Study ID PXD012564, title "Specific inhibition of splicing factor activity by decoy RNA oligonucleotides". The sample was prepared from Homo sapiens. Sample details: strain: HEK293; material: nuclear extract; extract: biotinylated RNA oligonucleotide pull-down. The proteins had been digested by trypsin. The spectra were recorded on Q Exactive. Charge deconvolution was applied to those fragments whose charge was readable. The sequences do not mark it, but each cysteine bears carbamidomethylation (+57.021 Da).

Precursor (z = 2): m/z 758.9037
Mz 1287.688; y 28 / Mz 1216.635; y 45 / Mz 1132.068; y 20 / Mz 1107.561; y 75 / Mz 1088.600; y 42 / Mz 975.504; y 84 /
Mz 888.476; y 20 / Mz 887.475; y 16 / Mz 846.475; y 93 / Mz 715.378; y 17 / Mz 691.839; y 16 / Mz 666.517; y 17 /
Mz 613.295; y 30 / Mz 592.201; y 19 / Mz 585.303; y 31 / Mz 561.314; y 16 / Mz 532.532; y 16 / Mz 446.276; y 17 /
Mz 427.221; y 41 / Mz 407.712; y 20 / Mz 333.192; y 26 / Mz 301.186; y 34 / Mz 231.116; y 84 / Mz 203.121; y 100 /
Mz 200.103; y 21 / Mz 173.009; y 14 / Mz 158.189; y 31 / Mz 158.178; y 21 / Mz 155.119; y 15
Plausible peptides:
#1 APM(+15.99)ILNGVCVIWK, 0.90
Molecular formula: C69H113N17O17S2; Calculated monoisotopic mass: 1515.7942 Da; Error: -0.9 ppm; Protein match: Core-binding factor subunit beta (CBFB, Q13951); Taxon: Homo sapiens
Ions assigned:
mz,ion
333.192,y2
446.276,y3
975.504,y8
1088.600,y9